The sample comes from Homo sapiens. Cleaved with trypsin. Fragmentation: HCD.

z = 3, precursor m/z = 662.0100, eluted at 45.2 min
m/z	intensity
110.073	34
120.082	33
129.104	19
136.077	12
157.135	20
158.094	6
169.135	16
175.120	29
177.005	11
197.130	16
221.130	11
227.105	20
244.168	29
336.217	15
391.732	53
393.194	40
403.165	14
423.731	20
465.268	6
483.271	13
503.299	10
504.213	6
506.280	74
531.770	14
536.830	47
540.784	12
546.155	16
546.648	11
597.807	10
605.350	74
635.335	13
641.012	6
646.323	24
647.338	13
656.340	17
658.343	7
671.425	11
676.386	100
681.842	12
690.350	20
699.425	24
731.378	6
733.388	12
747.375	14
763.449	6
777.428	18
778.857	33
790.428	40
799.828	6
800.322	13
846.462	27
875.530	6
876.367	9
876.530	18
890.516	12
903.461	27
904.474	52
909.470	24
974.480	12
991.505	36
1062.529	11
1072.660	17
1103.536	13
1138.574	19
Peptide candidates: {"KRAETLM(+15.99)FSNNAVISMR": "fairly confident"}
Elemental formula: C83H142N26O26S2
Error: +2.6 ppm
Matched intensity: 48%
Backbone bonds with an ion: 10 of 16
Species: Homo sapiens
Residues whose order the peaks leave open: K1-L6, S15-M16
Peak identities:
m/z 175.12: y1
m/z 393.19: y3
m/z 506.28: y4
m/z 605.35: y5
m/z 676.39: y6
m/z 790.43: y7
m/z 904.47: y8
m/z 991.51: y9
m/z 1138.57: y10
m/z 699.43: b6
m/z 846.46: b7
m/z 423.73: b7++
m/z 540.78: b9++
m/z 597.81: b10++
m/z 690.35: b12++
m/z 158.09: y1-NH3
m/z 974.48: y9-NH3
m/z 671.43: a6
m/z 656.34: prec-NH3+++
m/z 120.08: imm. F